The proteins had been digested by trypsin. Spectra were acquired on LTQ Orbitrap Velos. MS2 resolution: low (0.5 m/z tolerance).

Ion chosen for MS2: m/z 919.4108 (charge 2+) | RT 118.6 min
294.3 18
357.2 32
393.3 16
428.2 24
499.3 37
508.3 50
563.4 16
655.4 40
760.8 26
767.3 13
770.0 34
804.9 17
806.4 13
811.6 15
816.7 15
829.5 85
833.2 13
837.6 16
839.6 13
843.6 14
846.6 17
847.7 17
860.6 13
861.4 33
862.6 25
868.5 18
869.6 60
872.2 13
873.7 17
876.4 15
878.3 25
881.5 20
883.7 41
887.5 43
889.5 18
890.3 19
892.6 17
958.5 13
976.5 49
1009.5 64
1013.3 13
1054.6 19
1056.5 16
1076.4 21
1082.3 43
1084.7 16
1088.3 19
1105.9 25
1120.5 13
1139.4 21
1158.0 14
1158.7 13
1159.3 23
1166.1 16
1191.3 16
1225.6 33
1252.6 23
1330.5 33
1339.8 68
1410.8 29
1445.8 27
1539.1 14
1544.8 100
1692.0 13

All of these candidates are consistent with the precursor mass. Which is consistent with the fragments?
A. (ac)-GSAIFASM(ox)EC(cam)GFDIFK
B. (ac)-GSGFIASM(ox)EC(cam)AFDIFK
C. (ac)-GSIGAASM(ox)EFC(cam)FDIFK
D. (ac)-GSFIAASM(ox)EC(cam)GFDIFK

(C)
Matched b and y ions per candidate: 5 for A, 4 for B, 17 for C and 5 for D.

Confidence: secure, 99%
Fragment assignments: [(294.3, "y2 +FK"), (829.5, "y6"), (976.5, "y7 +F"), (1252.6, "y9 +M(ox)E"), (1339.8, "y10 +S"), (1410.8, "y11 +A"), (770.0, "y13^2 +GA"), (357.2, "b4"), (428.2, "b5 +A"), (499.3, "b6 +A"), (1009.5, "b10"), (1544.8, "b14"), (1692.0, "b15 +F"), (958.5, "y7-H2O")]